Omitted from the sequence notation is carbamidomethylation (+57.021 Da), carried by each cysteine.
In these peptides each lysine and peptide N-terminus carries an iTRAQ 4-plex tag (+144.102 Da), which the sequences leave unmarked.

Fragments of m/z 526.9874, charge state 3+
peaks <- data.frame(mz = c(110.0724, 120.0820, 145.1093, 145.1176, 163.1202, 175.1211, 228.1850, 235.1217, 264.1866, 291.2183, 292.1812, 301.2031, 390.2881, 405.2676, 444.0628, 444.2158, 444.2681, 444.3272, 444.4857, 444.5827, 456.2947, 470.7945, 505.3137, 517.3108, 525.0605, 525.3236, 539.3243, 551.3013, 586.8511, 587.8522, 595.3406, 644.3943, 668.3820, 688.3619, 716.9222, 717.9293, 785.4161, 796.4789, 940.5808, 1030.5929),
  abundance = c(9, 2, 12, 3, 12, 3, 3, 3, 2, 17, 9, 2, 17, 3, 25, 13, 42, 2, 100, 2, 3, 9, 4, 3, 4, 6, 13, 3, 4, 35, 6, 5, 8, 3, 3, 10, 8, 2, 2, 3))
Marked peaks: 110.07 -> imm. H, 120.08 -> imm. F, 145.11 -> tag ion, 264.19 -> a1, 291.22 -> y1, 292.18 -> b1, 390.29 -> y2, 405.27 -> b2, 456.29 -> b5^2, 470.79 -> y5^2, 505.31 -> y3, 539.32 -> y6^2, 551.30 -> int KYD, 587.85 -> y7^2, 595.34 -> b7^2, 644.39 -> y8^2, 668.38 -> y4, 688.36 -> int HKYD, 785.42 -> int PHKYD, 940.58 -> y5
Peptide call: FLPHKYDVK
How sure: 0.90
Modified residues: only the fixed ones
Calculated monoisotopic mass: 1577.9295 Da
Error: +6.9 ppm
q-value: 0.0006
Taxon: Homo sapiens
Stretches of unproven order: none

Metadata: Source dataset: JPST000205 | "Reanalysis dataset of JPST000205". The sample was taken from Homo sapiens. Experimental condition: strain: HCT116; material: cells; health: colorectal cancer; itraq mix: metastatic clone (116, 117) vs non-metastatic parent clone (114, 115). Protease for the digest: trypsin. Tandem mass spectra were obtained on LTQ Orbitrap Velos.